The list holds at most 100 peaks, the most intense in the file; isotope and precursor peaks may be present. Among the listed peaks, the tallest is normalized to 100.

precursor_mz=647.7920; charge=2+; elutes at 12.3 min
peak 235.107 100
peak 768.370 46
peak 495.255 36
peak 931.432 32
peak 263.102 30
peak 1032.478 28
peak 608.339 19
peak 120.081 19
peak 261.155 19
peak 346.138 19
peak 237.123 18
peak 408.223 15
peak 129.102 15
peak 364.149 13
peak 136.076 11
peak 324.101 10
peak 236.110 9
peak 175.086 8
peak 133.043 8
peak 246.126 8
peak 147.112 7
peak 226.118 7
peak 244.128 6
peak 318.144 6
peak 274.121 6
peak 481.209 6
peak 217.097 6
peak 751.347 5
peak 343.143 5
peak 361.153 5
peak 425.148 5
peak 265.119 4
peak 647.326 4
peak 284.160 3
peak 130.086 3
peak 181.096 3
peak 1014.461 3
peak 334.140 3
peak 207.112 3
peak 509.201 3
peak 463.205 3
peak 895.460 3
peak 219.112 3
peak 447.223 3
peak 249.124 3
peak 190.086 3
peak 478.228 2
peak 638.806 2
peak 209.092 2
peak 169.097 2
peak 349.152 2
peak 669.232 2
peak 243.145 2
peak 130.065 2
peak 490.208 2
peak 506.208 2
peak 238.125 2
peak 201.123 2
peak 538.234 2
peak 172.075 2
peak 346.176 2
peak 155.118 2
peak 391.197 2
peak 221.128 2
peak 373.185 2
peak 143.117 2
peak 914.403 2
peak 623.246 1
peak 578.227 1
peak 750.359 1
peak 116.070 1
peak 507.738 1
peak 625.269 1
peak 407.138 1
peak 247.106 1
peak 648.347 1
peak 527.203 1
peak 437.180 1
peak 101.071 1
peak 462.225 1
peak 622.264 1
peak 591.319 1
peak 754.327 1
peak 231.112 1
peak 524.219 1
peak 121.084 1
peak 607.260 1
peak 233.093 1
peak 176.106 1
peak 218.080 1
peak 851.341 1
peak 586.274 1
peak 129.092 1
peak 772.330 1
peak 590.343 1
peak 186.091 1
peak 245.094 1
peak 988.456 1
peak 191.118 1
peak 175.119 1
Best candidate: DFTYC[Carbamidomethyl]ISFNK (firm, 99%)
Mods: carbamidomethylation on C5; Formula: C59H83N13O18S; Share of listed intensity explained: 83%; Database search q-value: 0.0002; Precursor neutral mass: 1293.569 Da; Residues the ladder does not order: D1-F2
Fragment matches:
* 120.08 = imm(F)
* 121.08 = imm(F) 13C
* 129.10 = y1-H2O+
* 130.09 = y1-NH3+
* 133.04 = imm(C(cam))
* 136.08 = imm(Y)
* 147.11 = y1+
* 201.12 = int(IS)
* 221.13 = int(FT-CO)
* 231.11 = int(FT-H2O)
* 235.11 = a2+
* 236.11 = a2+ 13C
* 237.12 = int(TY-CO)
* 238.13 = int(TY-CO) 13C
* 243.15 = y2-H2O+
* 244.13 = y2-NH3+
* 245.09 = b2-H2O+
* 246.13 = int(C[Carbamidomethyl]I-CO)
* 247.11 = int(TY-H2O)
* 249.12 = int(FT)
* 261.16 = y2+
* 263.10 = b2+
* 265.12 = int(TY)
* 274.12 = int(C[Carbamidomethyl]I)
* 324.10 = int(YC[Carbamidomethyl])
* 343.14 = int(C[Carbamidomethyl]IS-H2O)
* 346.14 = b3-H2O+
* 349.15 = int(SFN)
* 361.15 = int(C[Carbamidomethyl]IS)
* 364.15 = b3+
* 391.20 = y3-NH3+
* 407.14 = int(TYC[Carbamidomethyl]-H2O)
* 408.22 = y3+
* 425.15 = int(TYC[Carbamidomethyl])
* 478.23 = y4-NH3+
* 495.26 = y4+
* 507.74 = y8-H2O++
* 509.20 = b4-H2O+
* 524.22 = int(YC[Carbamidomethyl]IS)
* 538.23 = int(TYC[Carbamidomethyl]I)
* 608.34 = y5+
* 669.23 = b5-H2O+
* 750.36 = y6-H2O+
* 751.35 = y6-NH3+
* 768.37 = y6+
* 914.40 = y7-NH3+
* 931.43 = y7+
* 1014.46 = y8-H2O+
* 1032.48 = y8+

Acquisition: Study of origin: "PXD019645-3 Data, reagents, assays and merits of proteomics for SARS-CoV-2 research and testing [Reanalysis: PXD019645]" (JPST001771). Sample conditions: material: cells. The digesting enzyme was trypsin. Spectra from Orbitrap Fusion Lumos.